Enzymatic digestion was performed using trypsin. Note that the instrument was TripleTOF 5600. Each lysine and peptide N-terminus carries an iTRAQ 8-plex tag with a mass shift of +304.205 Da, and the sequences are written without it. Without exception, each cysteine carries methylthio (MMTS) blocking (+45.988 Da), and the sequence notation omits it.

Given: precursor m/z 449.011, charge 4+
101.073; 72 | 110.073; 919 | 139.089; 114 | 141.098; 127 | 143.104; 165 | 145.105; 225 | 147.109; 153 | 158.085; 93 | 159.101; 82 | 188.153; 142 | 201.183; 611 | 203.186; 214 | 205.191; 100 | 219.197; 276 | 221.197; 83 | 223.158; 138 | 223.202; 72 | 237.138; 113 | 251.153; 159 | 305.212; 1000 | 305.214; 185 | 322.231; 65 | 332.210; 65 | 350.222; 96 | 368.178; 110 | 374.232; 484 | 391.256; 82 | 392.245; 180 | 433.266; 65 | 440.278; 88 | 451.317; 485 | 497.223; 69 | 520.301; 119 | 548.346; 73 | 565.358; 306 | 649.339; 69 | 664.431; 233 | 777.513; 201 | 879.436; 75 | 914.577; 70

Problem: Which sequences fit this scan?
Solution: SQEMVHLVNK - 99%

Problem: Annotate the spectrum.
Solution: tag ion at 305.212 | imm. H at 110.073 | y1 at 451.317 | y2 at 565.358 | y3 at 664.431 | y4 at 777.513 | b1 at 392.245 | b2 at 520.301 | y5 at 914.577 | b3 at 649.339

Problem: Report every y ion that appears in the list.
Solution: y1, y2, y3, y4 and y5.

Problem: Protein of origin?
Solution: CD44 antigen (CD44, P16070), residues 706 to 715.

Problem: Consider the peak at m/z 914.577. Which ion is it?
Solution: The peak at m/z 914.577 is the ion y5, which here means the last 5 residues (HLVNK), charge 1+.

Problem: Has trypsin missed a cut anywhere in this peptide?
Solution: No missed sites.